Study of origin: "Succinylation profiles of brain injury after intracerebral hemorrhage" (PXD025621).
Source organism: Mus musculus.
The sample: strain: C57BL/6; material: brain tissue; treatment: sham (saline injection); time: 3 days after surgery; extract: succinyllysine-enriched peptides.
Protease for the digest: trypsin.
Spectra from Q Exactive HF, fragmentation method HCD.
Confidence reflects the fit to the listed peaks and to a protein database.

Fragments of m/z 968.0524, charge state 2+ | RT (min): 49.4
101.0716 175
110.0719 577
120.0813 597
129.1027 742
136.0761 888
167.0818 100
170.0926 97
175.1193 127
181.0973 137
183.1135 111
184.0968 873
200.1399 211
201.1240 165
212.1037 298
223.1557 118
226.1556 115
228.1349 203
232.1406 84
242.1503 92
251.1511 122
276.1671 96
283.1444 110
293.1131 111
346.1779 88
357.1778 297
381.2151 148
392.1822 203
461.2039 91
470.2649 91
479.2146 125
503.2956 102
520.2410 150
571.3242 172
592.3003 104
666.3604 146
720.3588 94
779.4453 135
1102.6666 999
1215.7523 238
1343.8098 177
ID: LSYK[Succinyl]QLPLLLYQVTR
Est. probability: 99%
Mods: succinylation on K4 | Chemical formula: C91H147N21O25 | Theoretical neutral mass: 1934.0877 Da | Error: +1.3 ppm | Share of listed intensity explained: 43% | Cleavages seen: 9 of 14 | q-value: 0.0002 | Taxon: Mus musculus
Annotation:
ion	m/z
y9	1102.6666
imm(Y)	136.0761
y10	1215.7523
y11	1343.8098
imm(Q)	101.0716
b2	201.1240
int(YK[Succinyl]Q)	520.2410
y5	666.3604
y6	779.4453
y1	175.1193
int(SYK[Succinyl])	479.2146
b2-H2O	183.1135
b4	592.3003
y4	503.2956
y2	276.1671
b5	720.3588
int(SYK[Succinyl]-H2O)	461.2039
int(K[Succinyl]QL)	470.2649
b3-H2O	346.1779